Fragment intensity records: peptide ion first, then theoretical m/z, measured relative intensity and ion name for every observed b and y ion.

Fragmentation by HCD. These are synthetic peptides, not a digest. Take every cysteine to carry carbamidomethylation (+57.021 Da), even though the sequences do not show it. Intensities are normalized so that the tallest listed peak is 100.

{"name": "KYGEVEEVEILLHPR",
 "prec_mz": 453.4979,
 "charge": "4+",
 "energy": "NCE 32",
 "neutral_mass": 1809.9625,
 "peak_list": [
  {"mz": 175.119, "ab": 25, "annotation": "y1"},
  {"mz": 205.119, "ab": 13, "annotation": "y3^2+"},
  {"mz": 261.661, "ab": 6, "annotation": "y4^2+"},
  {"mz": 272.172, "ab": 86, "annotation": "y2"},
  {"mz": 292.166, "ab": 6, "annotation": "b2"},
  {"mz": 318.203, "ab": 19, "annotation": "y5^2+"},
  {"mz": 374.745, "ab": 22, "annotation": "y6^2+"},
  {"mz": 409.231, "ab": 79, "annotation": "y3"},
  {"mz": 439.266, "ab": 23, "annotation": "y7^2+"},
  {"mz": 478.230, "ab": 49, "annotation": "b4"},
  {"mz": 488.801, "ab": 15, "annotation": "y8^2+"},
  {"mz": 522.315, "ab": 85, "annotation": "y4"},
  {"mz": 553.322, "ab": 4, "annotation": "y9^2+"},
  {"mz": 577.298, "ab": 66, "annotation": "b5"},
  {"mz": 635.399, "ab": 100, "annotation": "y5"},
  {"mz": 706.341, "ab": 21, "annotation": "b6"},
  {"mz": 748.483, "ab": 38, "annotation": "y6"},
  {"mz": 835.383, "ab": 14, "annotation": "b7"},
  {"mz": 877.525, "ab": 43, "annotation": "y7"}
]}

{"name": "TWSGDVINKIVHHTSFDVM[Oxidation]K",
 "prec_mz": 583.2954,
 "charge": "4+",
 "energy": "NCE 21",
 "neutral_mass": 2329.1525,
 "peak_list": [
  {"mz": 147.113, "ab": 1, "annotation": "y1"},
  {"mz": 288.134, "ab": 25, "annotation": "b2"},
  {"mz": 294.148, "ab": 1, "annotation": "y2"},
  {"mz": 375.166, "ab": 1, "annotation": "b3"},
  {"mz": 393.217, "ab": 1, "annotation": "y3"},
  {"mz": 490.729, "ab": 2, "annotation": "y8^2+"},
  {"mz": 496.597, "ab": 1, "annotation": "b13^3+"},
  {"mz": 524.605, "ab": 1, "annotation": "y13^3+"},
  {"mz": 530.279, "ab": 1, "annotation": "b14^3+"},
  {"mz": 562.299, "ab": 1, "annotation": "y14^3+"},
  {"mz": 595.322, "ab": 2, "annotation": "y15^3+"},
  {"mz": 608.793, "ab": 1, "annotation": "y10^2+"},
  {"mz": 646.283, "ab": 1, "annotation": "b6"},
  {"mz": 646.655, "ab": 1, "annotation": "b17^3+"},
  {"mz": 652.672, "ab": 6, "annotation": "y17^3+"},
  {"mz": 665.335, "ab": 1, "annotation": "y11^2+"},
  {"mz": 675.862, "ab": 1, "annotation": "b12^2+"},
  {"mz": 681.682, "ab": 100, "annotation": "y18^3+"},
  {"mz": 728.690, "ab": 2, "annotation": "b19^3+"},
  {"mz": 729.382, "ab": 1, "annotation": "y12^2+"},
  {"mz": 742.344, "ab": 1, "annotation": "y6"},
  {"mz": 743.709, "ab": 5, "annotation": "y19^3+"},
  {"mz": 786.404, "ab": 1, "annotation": "y13^2+"},
  {"mz": 843.392, "ab": 1, "annotation": "y7"}
]}

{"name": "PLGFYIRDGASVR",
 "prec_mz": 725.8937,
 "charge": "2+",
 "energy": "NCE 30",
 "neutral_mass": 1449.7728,
 "peak_list": [
  {"mz": 175.119, "ab": 83, "annotation": "y1"},
  {"mz": 211.144, "ab": 31, "annotation": "b2"},
  {"mz": 268.166, "ab": 21, "annotation": "b3"},
  {"mz": 415.234, "ab": 6, "annotation": "b4"},
  {"mz": 489.278, "ab": 100, "annotation": "y5"},
  {"mz": 604.305, "ab": 8, "annotation": "y6"},
  {"mz": 620.825, "ab": 18, "annotation": "y11^2+"},
  {"mz": 962.509, "ab": 72, "annotation": "b8"},
  {"mz": 1019.531, "ab": 19, "annotation": "b9"},
  {"mz": 1177.600, "ab": 5, "annotation": "b11"},
  {"mz": 1276.668, "ab": 26, "annotation": "b12"}
]}

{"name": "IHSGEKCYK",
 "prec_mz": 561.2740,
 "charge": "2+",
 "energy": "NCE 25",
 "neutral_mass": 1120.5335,
 "peak_list": [
  {"mz": 147.113, "ab": 15, "annotation": "y1"},
  {"mz": 251.150, "ab": 77, "annotation": "b2"},
  {"mz": 310.176, "ab": 2, "annotation": "y2"},
  {"mz": 338.182, "ab": 11, "annotation": "b3"},
  {"mz": 436.203, "ab": 2, "annotation": "y7^2+"},
  {"mz": 470.207, "ab": 4, "annotation": "y3"},
  {"mz": 488.221, "ab": 2, "annotation": "b8^2+"},
  {"mz": 504.732, "ab": 74, "annotation": "y8^2+"},
  {"mz": 524.246, "ab": 4, "annotation": "b5"},
  {"mz": 598.302, "ab": 4, "annotation": "y4"},
  {"mz": 784.366, "ab": 12, "annotation": "y6"},
  {"mz": 871.398, "ab": 100, "annotation": "y7"},
  {"mz": 975.435, "ab": 8, "annotation": "b8"},
  {"mz": 1008.457, "ab": 3, "annotation": "y8"}
]}

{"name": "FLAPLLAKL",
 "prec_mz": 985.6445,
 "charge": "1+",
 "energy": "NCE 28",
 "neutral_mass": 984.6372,
 "peak_list": [
  {"mz": 260.197, "ab": 10, "annotation": "y2"},
  {"mz": 261.160, "ab": 6, "annotation": "b2"},
  {"mz": 331.234, "ab": 10, "annotation": "y3"},
  {"mz": 332.197, "ab": 11, "annotation": "b3"},
  {"mz": 429.250, "ab": 8, "annotation": "b4"},
  {"mz": 444.318, "ab": 17, "annotation": "y4"},
  {"mz": 542.334, "ab": 42, "annotation": "b5"},
  {"mz": 557.402, "ab": 2, "annotation": "y5"},
  {"mz": 654.455, "ab": 100, "annotation": "y6"},
  {"mz": 655.418, "ab": 65, "annotation": "b6"},
  {"mz": 725.492, "ab": 32, "annotation": "y7"},
  {"mz": 726.455, "ab": 54, "annotation": "b7"},
  {"mz": 838.576, "ab": 2, "annotation": "y8"},
  {"mz": 854.550, "ab": 15, "annotation": "b8"}
]}